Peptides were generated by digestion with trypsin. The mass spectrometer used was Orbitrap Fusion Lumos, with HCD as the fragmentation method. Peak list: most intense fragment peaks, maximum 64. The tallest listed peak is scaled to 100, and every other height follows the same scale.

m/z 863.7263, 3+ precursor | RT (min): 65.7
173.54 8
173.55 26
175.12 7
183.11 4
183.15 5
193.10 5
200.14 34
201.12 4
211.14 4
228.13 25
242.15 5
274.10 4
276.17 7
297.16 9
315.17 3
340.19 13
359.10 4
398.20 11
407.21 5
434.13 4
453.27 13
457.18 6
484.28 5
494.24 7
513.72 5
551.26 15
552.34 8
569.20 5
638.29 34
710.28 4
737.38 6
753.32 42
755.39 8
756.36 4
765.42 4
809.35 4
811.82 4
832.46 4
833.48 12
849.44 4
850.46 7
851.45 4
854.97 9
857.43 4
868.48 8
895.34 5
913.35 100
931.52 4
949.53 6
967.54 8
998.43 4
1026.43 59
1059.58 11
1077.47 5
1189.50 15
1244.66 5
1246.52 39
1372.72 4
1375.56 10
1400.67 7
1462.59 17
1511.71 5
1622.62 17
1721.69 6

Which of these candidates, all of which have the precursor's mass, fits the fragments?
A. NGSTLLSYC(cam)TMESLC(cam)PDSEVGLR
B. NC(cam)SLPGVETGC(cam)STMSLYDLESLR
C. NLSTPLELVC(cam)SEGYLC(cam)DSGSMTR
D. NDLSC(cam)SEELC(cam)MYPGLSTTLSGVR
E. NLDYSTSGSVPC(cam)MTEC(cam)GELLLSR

NLSTPLELVC(cam)SEGYLC(cam)DSGSMTR (C).

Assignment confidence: 0.99
Ions assigned:
y1 175.12
int(LS-H2O) 183.11
int(PL-CO) 183.15
a2 200.14
int(LS) 201.12
int(PL) 211.14
b2 228.13
int(SEG) 274.10
y2 276.17
b3-H2O 297.16
b3 315.17
int(PLE) 340.19
b4-H2O 398.20
y3 407.21
int(C(cam)SEG) 434.13
int(PLEL) 453.27
y8²⁺ 457.18
y4 494.24
y9²⁺ 513.72
y5 551.26
int(PLELV) 552.34
y6 638.29
b7-H2O 737.38
y7 753.32
b7 755.39
y14²⁺ 811.82
b8-H2O 850.46
b8-NH3 851.45
b8 868.48
y8-H2O 895.34
y8 913.35
b9-H2O 949.53
b9 967.54
y9 1026.43
y10 1189.50
y11 1246.52
y12 1375.56
b13 1400.67
y13 1462.59
y14 1622.62
y15 1721.69